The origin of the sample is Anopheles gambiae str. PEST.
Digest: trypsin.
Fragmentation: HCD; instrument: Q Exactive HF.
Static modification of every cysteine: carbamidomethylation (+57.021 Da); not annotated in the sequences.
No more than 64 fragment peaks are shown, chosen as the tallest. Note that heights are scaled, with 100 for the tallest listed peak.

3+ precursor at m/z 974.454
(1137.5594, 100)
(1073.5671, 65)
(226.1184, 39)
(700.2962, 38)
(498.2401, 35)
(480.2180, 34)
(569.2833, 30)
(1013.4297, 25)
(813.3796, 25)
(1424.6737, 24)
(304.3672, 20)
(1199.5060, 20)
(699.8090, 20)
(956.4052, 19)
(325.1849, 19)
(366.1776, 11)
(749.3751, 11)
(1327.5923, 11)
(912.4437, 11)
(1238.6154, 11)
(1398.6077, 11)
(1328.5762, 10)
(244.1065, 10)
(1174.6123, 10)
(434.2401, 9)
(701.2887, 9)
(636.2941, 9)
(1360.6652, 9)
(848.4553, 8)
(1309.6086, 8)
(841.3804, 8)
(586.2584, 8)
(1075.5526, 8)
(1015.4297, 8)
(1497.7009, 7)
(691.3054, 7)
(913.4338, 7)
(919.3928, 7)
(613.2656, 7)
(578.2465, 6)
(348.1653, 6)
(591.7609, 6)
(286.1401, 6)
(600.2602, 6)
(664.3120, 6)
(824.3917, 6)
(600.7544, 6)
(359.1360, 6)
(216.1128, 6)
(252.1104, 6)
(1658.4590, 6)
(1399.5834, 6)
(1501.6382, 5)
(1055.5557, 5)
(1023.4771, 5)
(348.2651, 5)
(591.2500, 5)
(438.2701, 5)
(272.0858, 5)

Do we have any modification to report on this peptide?
Yes. Modification entry: oxidation on M24.

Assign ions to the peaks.
498.2401 is y_4, 613.2656 is y_5, 700.2962 is y_6, 813.3796 is y_7, 912.4437 is y_8, 1137.5594 is y_10, 569.2833 is y_10++, 1238.6154 is y_11, 1424.6737 is y_13, 366.1776 is b_3, 480.2180 is b_4, 841.3804 is b_7, 956.4052 is b_8, 1013.4297 is b_9, 1199.5060 is b_10, 600.2602 is b_10++, 1398.6077 is b_12, 699.8090 is b_12++, 434.2401 is y_4-CH4SO, 636.2941 is y_6-CH4SO, 848.4553 is y_8-CH4SO, 1023.4771 is y_9-NH3, 1073.5671 is y_10-CH4SO, 1174.6123 is y_11-CH4SO, 1360.6652 is y_13-CH4SO, 348.1653 is b_3-H2O, 591.2500 is b_10-H2O++, 691.3054 is b_12-NH3++, 216.1128 is GW-CO internal, 226.1184 is PQ internal, 244.1065 is GW internal, 252.1104 is HN internal, 286.1401 is AVD internal, 325.1849 is PQV internal, 359.1360 is DGW internal, 438.2701 is PQVL internal

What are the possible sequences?
1. DLHNPTYDGWQAVDATPQVLSDGM(ox)FK (99%)

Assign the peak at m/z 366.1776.
m/z 366.1776 corresponds to b_3, i.e. the first 3 residues (DLH), charge 1+.